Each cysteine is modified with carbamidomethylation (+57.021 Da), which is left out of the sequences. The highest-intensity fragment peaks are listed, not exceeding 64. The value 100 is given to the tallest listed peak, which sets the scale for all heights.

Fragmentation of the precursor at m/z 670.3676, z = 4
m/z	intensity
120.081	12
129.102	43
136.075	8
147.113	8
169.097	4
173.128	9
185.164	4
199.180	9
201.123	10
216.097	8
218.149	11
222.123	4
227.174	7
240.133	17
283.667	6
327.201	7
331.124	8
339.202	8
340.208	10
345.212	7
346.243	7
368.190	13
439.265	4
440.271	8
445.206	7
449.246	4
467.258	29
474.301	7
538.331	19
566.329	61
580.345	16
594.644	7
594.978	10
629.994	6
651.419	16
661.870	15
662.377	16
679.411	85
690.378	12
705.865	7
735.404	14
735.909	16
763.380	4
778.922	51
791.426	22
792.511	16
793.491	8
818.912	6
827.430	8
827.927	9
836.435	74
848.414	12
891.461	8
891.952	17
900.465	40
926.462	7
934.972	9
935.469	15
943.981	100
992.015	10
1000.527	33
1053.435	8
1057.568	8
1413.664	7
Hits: {"(pyro)-QKQVVILSQDSFYRVLTSEQKAK": "99%"}
PTMs: cyclisation to pyroglutamate on the N-terminus
Formula: C120H196N32O37
Error: -1.0 ppm
Intensity explained: 86%
From protein: Uridine-cytidine kinase 2 (UCK2, Q9BZX2)
Residues: 53-75
Organism: Homo sapiens
Measured neutral mass: 2677.441 Da
Residues the ladder does not order: Q1-K2, R14-L16, S18-E19
Annotated peaks: 147.113 is y1+ | 218.149 is y2+ | 346.243 is y3+ | 474.301 is y4+ | 690.378 is y6+ | 791.426 is y7+ | 580.345 is y10++ | 661.870 is y11++ | 735.404 is y12++ | 778.922 is y13++ | 836.435 is y14++ | 900.465 is y15++ | 943.981 is y16++ | 1000.527 is y17++ | 240.133 is b2+ | 368.190 is b3+ | 467.258 is b4+ | 566.329 is b5+ | 283.667 is b5++ | 679.411 is b6+ | 340.208 is b6++ | 440.271 is b8++ | 129.102 is y1-H2O+ | 201.123 is y2-NH3+ | 827.430 is y14-H2O++ | 827.927 is y14-NH3++ | 891.461 is y15-H2O++ | 891.952 is y15-NH3++ | 934.972 is y16-H2O++ | 935.469 is y16-NH3++ | 992.015 is y17-NH3++ | 222.123 is b2-H2O+ | 449.246 is b4-H2O+ | 662.377 is b6-NH3+ | 439.265 is a4+ | 538.331 is a5+ | 651.419 is a6+ | 199.180 is internal-IL-CO | 216.097 is internal-SQ | 227.174 is internal-IL | 327.201 is internal-QVV | 331.124 is internal-SQD | 120.081 is Imm-F | 136.075 is Imm-Y | 735.909 is y12++ 13C

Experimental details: organism=Homo sapiens. Proteins were proteolysed with trypsin. Ions fragmented via HCD.